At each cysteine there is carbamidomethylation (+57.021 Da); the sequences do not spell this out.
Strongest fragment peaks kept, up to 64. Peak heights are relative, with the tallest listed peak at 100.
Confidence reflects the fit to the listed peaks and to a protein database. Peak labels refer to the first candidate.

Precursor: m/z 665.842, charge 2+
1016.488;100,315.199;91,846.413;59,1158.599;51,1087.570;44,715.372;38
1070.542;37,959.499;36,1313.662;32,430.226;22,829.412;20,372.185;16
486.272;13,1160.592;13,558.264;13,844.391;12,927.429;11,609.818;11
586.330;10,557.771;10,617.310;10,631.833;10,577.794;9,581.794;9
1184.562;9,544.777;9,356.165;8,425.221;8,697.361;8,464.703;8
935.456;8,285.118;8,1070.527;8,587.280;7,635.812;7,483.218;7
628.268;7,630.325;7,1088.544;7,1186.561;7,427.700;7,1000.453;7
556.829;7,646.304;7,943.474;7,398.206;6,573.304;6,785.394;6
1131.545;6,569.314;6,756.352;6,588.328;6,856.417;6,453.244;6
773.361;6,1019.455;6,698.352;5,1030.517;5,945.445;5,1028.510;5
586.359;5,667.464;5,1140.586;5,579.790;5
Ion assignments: y3 = 315.199 | b4 = 372.185 | y4 = 430.226 | y5-NH3 = 569.314 | y10²⁺ = 579.790 | y5 = 586.330 | y11²⁺ = 630.325 | y6-H2O = 697.361 | y6-NH3 = 698.352 | y6 = 715.372 | y7 = 846.413 | y8 = 959.499 | b9 = 1016.488 | y9-NH3 = 1070.527 | y9 = 1087.570 | y10-H2O = 1140.586 | y10 = 1158.599 | b11 = 1184.562
Best hit: ATAQLMERDPAK (confidence 99%)
Modified residues: none | Elemental formula: C55H95N17O19S | Matched intensity: 55% | From protein: Transcription elongation factor GreB (greB, A0A0H3C8P2) | Protein's organism: Caulobacter vibrioides | Measured neutral mass: 1329.669 Da | Residues whose order the peaks leave open: P10-A11

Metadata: This sample is of Caulobacter vibrioides NA1000 origin. Sample details: strain: NA1000; medium: PYE. Peptides were produced with trypsin as the protease. For these measurements the instrument was timsTOF Pro.